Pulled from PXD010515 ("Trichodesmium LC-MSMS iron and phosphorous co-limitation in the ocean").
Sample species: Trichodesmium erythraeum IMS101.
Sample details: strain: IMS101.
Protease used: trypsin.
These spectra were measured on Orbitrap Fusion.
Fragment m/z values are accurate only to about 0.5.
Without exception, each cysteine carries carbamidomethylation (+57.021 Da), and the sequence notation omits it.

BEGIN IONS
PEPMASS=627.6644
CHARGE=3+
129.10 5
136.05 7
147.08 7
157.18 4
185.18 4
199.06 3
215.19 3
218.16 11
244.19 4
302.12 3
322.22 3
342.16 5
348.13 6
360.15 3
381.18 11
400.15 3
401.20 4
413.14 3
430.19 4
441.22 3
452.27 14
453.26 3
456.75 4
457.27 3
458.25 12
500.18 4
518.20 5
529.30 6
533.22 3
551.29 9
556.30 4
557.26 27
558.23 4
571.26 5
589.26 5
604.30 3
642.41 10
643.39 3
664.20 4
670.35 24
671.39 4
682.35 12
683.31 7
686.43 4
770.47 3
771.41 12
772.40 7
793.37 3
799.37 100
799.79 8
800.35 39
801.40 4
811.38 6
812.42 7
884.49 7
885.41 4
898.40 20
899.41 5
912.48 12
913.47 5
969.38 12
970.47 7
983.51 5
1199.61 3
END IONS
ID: TRAEVLEIASEMVAYAK
Match probability: 0.99
Other candidates: none
Mods: none
Chemical formula: C82H137N21O27S
Theoretical neutral mass: 1879.9713 Da
Precursor error: +0.0 ppm
Backbone bonds with an ion: 14 of 16
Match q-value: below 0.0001
Measured neutral mass: 1879.971 Da
Order not fixed by the main ion series: T1-R2, A3-E4
Peak identities: [(799.37, "b7"), (557.26, "b5"), (670.35, "b6"), (898.40, "y8"), (452.27, "y4"), (912.48, "b8"), (458.25, "b4"), (771.41, "a7"), (969.38, "y9"), (682.35, "y6"), (218.16, "y2"), (381.18, "y3"), (642.41, "a6"), (551.29, "y5"), (812.42, "y15(2+)"), (147.08, "y1"), (970.47, "y9 iso1"), (136.05, "immonium Y"), (683.31, "y6 iso1"), (529.30, "a5"), (811.38, "y7"), (899.41, "y8 iso1"), (129.10, "y1-H2O"), (913.47, "b8 iso1"), (983.51, "b9"), (558.23, "b5 iso1"), (430.19, "a4"), (456.75, "b8(2+)"), (671.39, "b6 iso1"), (1199.61, "b11"), (400.15, "b7(2+)"), (453.26, "y4 iso1"), (793.37, "y7-H2O")]